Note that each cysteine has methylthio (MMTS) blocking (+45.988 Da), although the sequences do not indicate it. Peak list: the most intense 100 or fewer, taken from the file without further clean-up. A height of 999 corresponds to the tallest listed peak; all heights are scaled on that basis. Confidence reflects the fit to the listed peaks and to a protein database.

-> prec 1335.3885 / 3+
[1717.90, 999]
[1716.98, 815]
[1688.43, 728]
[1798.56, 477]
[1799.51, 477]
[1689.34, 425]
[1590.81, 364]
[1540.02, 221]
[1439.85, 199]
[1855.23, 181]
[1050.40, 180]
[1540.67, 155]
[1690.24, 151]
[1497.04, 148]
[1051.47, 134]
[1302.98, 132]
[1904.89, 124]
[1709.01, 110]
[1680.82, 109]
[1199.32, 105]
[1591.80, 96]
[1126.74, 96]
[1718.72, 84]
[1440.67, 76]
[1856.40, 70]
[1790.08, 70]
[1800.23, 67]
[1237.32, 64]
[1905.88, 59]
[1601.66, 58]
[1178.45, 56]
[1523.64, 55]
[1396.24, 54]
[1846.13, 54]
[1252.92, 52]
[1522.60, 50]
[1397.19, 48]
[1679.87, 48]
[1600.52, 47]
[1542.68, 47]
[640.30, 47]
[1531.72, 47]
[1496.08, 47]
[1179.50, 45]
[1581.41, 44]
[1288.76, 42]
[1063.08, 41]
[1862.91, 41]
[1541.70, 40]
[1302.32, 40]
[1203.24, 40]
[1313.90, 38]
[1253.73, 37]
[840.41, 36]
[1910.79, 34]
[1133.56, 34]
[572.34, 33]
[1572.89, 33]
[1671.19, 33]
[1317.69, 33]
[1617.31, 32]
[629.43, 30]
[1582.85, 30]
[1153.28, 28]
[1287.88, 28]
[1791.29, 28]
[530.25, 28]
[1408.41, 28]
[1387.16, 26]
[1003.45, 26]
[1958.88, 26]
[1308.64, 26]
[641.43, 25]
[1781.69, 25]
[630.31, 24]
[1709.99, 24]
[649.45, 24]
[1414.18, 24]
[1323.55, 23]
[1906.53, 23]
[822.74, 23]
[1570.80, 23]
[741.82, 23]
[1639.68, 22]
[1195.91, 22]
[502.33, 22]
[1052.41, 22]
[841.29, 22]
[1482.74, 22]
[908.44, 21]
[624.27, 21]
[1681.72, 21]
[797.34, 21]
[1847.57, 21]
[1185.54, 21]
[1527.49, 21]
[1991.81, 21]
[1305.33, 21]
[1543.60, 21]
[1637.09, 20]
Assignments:
  640.30 y5
  840.41 y7 +TV
  1050.40 y9 +PI
  1862.91 y16
  1203.24 y21++
  1252.92 y22++ +V
  1396.24 y25++ +ESA
  1439.85 y26++ +S
  1540.02 y28++ +SL
  1590.81 y29++ +T
  1688.43 y31++ +PV
  1716.98 y32++ +G
  1798.56 y33++ +Y
  1199.32 y33+++
  1855.23 y34++ +L
  1904.89 y35++ +V
  572.34 b5
  629.43 b6 +G
  1126.74 b11
  1482.74 b15-H2O
  1717.90 b33-H2O++ or b33-NH3++
  641.43 y5 M+1
  841.29 y7 M+1
  1051.47 y9 M+1
Putative peptide: VPVLYGPVTSLSESAVTSLLQNLLNTEKPITVSNYEK 99%
Modifications: none
Formula: C180H295N43O59
Theoretical neutral mass: 4003.1405 Da
Mass error: +0.8 ppm
Matched intensity: 54%
Cleavages seen: 15 of 36
Protein match: Methionine adenosyltransferase 2 subunit beta (BEMITA_LOCUS12616, A0A9P0AGW5)
Species: Bemisia tabaci
Neutral mass: 4003.144 Da
Stretches of unproven order: V1-P2, P7-V8, S10-L11, E13-A15, T17-Q21, N22-K28, P29-I30, T31-V32, S33-K37

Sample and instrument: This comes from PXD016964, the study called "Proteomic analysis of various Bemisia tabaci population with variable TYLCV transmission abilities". The sample was obtained from Bemisia tabaci. Experimental condition: material: whole adult insects; medium: cotton seedlings. The peptides result from digestion with trypsin. These spectra were measured on LTQ Orbitrap Velos. The fragment scans are low resolution (about ±0.5 m/z).